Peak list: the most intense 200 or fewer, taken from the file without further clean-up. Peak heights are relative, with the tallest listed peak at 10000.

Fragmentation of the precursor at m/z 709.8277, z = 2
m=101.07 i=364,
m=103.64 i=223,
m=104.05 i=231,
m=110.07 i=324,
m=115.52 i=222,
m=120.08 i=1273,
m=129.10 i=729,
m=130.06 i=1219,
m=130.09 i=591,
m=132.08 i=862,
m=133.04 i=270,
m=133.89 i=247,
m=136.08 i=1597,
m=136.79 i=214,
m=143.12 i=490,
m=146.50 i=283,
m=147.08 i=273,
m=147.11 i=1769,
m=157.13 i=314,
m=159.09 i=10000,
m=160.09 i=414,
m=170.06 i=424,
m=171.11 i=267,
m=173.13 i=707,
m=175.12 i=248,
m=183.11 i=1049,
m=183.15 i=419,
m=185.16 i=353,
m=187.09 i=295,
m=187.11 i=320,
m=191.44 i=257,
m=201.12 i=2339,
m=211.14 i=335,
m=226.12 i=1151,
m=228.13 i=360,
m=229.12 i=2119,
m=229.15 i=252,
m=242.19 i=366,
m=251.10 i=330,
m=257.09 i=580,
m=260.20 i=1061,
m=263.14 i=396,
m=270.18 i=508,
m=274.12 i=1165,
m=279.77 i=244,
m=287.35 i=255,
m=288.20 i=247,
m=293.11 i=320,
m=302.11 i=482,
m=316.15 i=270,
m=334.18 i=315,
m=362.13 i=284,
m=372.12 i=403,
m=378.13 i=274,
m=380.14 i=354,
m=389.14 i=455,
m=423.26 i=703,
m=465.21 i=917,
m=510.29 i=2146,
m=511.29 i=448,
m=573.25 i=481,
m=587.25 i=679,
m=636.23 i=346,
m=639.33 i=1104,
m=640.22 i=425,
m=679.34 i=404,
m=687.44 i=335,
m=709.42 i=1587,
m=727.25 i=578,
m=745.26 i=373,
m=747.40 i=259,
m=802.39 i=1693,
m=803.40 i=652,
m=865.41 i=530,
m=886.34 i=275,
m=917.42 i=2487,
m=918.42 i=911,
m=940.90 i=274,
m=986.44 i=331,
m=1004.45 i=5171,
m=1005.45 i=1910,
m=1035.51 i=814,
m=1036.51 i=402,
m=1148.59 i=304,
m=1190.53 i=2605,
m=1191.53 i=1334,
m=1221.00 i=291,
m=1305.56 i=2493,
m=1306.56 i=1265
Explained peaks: 129.10 -> y1-H2O, 130.09 -> y1-NH3, 136.08 -> imm. Y, 147.11 -> y1, 159.09 -> imm. W, 160.09 -> imm. W+i, 201.12 -> a2, 229.12 -> b2, 242.19 -> y2-H2O, 251.10 -> internal-SY, 260.20 -> y2, 274.12 -> internal-WS, 293.11 -> internal-YE, 302.11 -> internal-DW, 362.13 -> internal-YES-H2O, 380.14 -> internal-YES, 389.14 -> internal-DWS, 423.26 -> y3, 510.29 -> y4, 511.29 -> y4+i, 587.25 -> y9-NH3^2, 639.33 -> y5, 802.39 -> y6, 803.40 -> y6+i, 917.42 -> y7, 918.42 -> y7+i, 986.44 -> y8-H2O, 1004.45 -> y8, 1005.45 -> y8+i, 1190.53 -> y9, 1191.53 -> y9+i, 1305.56 -> y10, 1306.56 -> y10+i
ID: IDWSDYESYLK
Chance of being right: 0.99
Lower-ranked matches: none found
Modifications: none
Calculated monoisotopic mass: 1417.6402 Da
Share of listed intensity explained: 67%
Precursor neutral mass: 1417.641 Da

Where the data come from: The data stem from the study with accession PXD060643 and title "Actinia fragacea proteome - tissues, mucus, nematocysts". The biological source of the sample is Actinia fragacea. Sample details: extract: SDT buffer protein extract, trypsin digest. The digesting enzyme was trypsin. The measurements were made on Q Exactive HF.